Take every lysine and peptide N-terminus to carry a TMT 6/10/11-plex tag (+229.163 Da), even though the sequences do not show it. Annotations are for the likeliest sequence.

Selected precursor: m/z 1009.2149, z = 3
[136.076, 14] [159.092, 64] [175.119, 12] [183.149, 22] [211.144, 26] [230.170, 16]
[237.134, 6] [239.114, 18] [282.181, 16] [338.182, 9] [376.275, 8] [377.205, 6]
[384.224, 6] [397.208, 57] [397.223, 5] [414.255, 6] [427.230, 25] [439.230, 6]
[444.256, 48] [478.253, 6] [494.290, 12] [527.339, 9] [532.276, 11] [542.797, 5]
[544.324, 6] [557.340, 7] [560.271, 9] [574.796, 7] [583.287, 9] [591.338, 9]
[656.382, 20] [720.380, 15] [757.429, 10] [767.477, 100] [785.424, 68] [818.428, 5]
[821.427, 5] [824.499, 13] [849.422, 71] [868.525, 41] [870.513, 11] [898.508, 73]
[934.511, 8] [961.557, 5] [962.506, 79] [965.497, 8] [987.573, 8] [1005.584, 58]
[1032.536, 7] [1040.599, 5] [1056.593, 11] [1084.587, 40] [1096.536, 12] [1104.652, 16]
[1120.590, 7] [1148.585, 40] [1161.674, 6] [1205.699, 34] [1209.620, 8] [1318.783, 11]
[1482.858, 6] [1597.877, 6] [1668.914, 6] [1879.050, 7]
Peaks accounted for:
| m/z | ion |
|---|---|
| 175.119 | y1 |
| 444.256 | y4 |
| 557.340 | y5 |
| 767.477 | y7 |
| 868.525 | y8 |
| 1005.584 | y9 |
| 1104.652 | y10 |
| 1205.699 | y11 |
| 1318.783 | y12 |
| 377.205 | b1 |
| 478.253 | b2 |
| 591.338 | b3 |
| 720.380 | b4 |
| 849.422 | b5 |
| 962.506 | b6 |
| 1148.585 | b7 |
| 427.230 | y4-NH3 |
| 987.573 | y9-H2O |
| 494.290 | y9-H2O++ |
| 414.255 | b2-CH4SO |
| 527.339 | b3-CH4SO |
| 656.382 | b4-CH4SO |
| 785.424 | b5-CH4SO |
| 898.508 | b6-CH4SO |
| 1084.587 | b7-CH4SO |
| 821.427 | a5 |
| 934.511 | a6 |
| 1120.590 | a7 |
| 183.149 | PL-CO internal |
| 211.144 | PL internal |
| 237.134 | VH internal |
| 239.114 | HT internal |
| 282.181 | PLA internal |
| 338.182 | TVH internal |
| 397.208 | PLAD internal |
| 397.223 | IWP internal |
| 439.230 | TVHT internal |
| 560.271 | PLADY internal |
| 136.076 | immonium Y |
| 159.092 | immonium W |
| 230.170 | tag ion |
Rank 1: M(+15.99)TLEEIWPLADYITVHTPLIPATR
Confidence: 99%
Modifications: oxidation on M1 | Precursor mass error: +1.0 ppm | Intensity explained: 86% | Cleavages seen: 16 of 23 | Protein match: GH03305p (Phgdh, Q9VKI8) | Protein positions: 191-214 | Observed mass: 3024.623 Da | Residues the ladder does not order: P8-Y12, P18-L19, P21-T23

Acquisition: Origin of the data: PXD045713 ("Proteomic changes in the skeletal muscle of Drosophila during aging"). The sample was prepared from Drosophila melanogaster. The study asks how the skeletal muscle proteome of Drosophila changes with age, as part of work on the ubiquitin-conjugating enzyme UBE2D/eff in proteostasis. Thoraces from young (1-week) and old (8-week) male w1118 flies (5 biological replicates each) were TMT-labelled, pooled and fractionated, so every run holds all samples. Conditions of this sample: run type: fraction series; strain: w1118; material: thorax (skeletal muscle), male; mixed conditions: age 1 week and 8 weeks; fraction: 11. Protease used: trypsin. The spectra come from Orbitrap Fusion, and fragmentation was by HCD.